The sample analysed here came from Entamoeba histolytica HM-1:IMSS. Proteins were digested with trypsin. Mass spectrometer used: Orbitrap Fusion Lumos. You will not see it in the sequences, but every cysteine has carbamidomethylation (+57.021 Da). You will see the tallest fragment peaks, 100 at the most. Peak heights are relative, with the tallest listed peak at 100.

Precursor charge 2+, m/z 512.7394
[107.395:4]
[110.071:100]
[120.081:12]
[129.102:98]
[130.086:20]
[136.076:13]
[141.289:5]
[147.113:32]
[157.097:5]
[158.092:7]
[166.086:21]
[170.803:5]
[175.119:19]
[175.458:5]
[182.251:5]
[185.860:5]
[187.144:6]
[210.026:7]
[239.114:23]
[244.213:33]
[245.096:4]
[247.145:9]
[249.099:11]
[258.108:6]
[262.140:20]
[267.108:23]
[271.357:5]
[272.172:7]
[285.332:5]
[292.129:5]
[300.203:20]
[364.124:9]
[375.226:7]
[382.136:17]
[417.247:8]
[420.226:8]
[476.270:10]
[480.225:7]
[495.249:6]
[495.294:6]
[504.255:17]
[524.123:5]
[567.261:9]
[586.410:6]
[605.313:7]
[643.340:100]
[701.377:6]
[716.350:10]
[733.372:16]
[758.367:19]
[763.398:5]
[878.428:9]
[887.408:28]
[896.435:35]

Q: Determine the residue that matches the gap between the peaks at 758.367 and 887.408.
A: It works out to 129.041, which fits glutamate (E) (residue mass 129.043).

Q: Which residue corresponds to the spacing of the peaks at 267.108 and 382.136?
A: Observed difference: 115.028. Matching residue: aspartate (D). Residue mass: 115.027.

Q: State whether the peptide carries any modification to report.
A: No reportable modification.

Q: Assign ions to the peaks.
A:
110.071 → imm(H)
158.092 → y1-NH3+
175.119 → y1+
239.114 → a2+
249.099 → b2-H2O+
267.108 → b2+
364.124 → b3-H2O+
382.136 → b3+
417.247 → y3+
643.340 → y5+
758.367 → y6+
887.408 → y7+

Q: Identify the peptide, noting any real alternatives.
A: HEDPEIER (prob. 99%)
Likely interfering peptide: KYQETLDK/2 at m/z 512.77, with y1+ 147.113, y2+ 262.140, y3+ 375.226, b3+ 420.226, y4+ 476.270, y5+ 605.313, y6+ 733.372, b6+ 763.398, b7+ 878.428, y7+ 896.435